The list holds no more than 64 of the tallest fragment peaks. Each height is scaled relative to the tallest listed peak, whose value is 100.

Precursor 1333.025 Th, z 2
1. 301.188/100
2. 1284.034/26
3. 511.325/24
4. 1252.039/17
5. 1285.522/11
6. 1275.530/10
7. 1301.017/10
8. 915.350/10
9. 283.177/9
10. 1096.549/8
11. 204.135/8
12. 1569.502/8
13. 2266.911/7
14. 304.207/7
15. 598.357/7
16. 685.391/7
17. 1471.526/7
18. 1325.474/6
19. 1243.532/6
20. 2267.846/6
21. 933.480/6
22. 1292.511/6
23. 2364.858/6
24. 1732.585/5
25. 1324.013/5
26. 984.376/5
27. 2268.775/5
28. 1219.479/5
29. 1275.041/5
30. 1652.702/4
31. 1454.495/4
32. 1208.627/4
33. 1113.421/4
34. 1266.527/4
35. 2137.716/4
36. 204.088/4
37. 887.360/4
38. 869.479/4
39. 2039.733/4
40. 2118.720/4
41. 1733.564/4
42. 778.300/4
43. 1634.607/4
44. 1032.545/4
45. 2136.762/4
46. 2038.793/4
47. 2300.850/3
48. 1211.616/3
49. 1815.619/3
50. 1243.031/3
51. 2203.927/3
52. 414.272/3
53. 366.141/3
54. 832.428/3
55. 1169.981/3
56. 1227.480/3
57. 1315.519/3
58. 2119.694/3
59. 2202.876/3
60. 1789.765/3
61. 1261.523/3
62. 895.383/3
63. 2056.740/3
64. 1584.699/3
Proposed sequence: LDSSEMDHS[+79.9663]ENEDYTM[+15.9949]SSPLPGK (almost certain)
Modified residues: phosphorylation on S9 and oxidation on M16
Formula: C105H162N27O48PS2
Measured neutral mass: 2664.035 Da
Order not fixed by the main ion series: L1-D7, S9-E12, G22-K23
Peak labels: y2+ at 204.135, y3+ at 301.188, y4+ at 414.272, y5+ at 511.325, y6+ at 598.357, y7+ at 685.391, y8+ at 832.428, y9+ at 933.480, y10+ at 1096.549, b7+ at 778.300, b8+ at 915.350, b12+ at 1454.495, b13+ at 1569.502, b14+ at 1732.585, b20+ at 2364.858, y3-H2O+ at 283.177, y9-CH4SO+ at 869.479, y10-CH4SO+ at 1032.545, y15-H3PO4+ at 1652.702, y16-H3PO4+ at 1789.765, y16-H3PO4++ at 895.383, y21-H3PO4++ at 1169.981, b9-H3PO4+ at 984.376, b10-H3PO4+ at 1113.421, b11-H3PO4+ at 1227.480, b13-H3PO4+ at 1471.526, b14-H3PO4+ at 1634.607, b15-H2O+ at 1815.619, b18-H3PO4+ at 2056.740, b18-NH3+ at 2137.716, b20-H3PO4+ at 2266.911, b20-CH4SO+ at 2300.850, a8+ at 887.360, precursor-H3PO4++ at 1284.034, precursor-CH4SO++ at 1301.017, precursor-H2O++ at 1324.013

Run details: Organism: Homo sapiens. Digestion was done with trypsin. The measurements used Q Exactive HF-X as the mass spectrometer and HCD for fragmentation.